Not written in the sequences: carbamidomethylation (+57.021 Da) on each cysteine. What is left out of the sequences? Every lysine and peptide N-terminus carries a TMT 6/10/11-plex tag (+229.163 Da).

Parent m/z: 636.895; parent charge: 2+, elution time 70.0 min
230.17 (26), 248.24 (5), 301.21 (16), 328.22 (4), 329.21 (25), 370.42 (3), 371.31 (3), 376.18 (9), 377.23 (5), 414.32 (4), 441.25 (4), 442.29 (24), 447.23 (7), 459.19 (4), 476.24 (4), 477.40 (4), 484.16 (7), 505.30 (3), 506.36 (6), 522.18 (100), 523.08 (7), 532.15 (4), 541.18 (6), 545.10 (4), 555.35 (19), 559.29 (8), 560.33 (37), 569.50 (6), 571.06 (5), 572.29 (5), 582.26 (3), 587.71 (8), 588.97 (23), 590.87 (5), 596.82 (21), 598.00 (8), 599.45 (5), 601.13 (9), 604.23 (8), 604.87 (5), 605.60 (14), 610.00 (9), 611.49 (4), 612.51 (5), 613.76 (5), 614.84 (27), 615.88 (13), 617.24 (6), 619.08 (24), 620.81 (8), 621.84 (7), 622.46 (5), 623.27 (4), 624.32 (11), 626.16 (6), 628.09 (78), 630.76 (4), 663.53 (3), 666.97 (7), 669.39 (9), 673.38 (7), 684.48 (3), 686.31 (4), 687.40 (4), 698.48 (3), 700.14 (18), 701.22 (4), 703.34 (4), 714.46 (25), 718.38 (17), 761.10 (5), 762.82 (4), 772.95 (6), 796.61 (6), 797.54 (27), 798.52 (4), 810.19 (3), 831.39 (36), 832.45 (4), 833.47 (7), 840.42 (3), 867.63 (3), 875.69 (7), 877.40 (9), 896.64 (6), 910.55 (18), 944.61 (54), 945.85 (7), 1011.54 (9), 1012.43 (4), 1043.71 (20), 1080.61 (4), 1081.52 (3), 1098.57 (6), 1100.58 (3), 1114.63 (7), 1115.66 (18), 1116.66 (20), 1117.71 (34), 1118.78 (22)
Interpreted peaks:
476.24: y4
604.23: y5
718.38: y6
831.39: y7
944.61: y8
329.21: b1
442.29: b2
555.35: b3
669.39: b4
797.54: b5
910.55: b6
1011.54: b7
1098.57: b8
459.19: y4-NH3
1080.61: b8-H2O
301.21: a1
414.32: a2
628.09: p-H2O 2+
798.52: b5 13C
832.45: y7 13C
1012.43: b7 13C
First choice: VILNQLTSR
Estimated confidence: confident
Next best: n/a
PTMs: only the fixed ones; Formula: C53[13C]4H102N15[15N]O16; Calculated monoisotopic mass: 1271.7764 Da; Explained intensity: 32%; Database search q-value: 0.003; Protein match: Polymeric immunoglobulin receptor (PIGR, P01833); Protein's organism: Homo sapiens; Measured neutral mass: 1271.775 Da; Order not shown by the fragments: none

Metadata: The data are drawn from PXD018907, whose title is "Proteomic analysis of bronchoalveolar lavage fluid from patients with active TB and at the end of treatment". The sample was taken from Homo sapiens. Conditions of this sample: material: bronchoalveolar lavage fluid supernatant; mixed groups: active TB pretreatment and end of treatment in one TMT set; extract: albumin and IgG depleted, C18 StageTip fractionated peptides; fraction: fraction 9. Cleaved with trypsin. Instrument and fragmentation method: Orbitrap Fusion Lumos, CID. Fragment masses are of low resolution, good to about 0.5 m/z.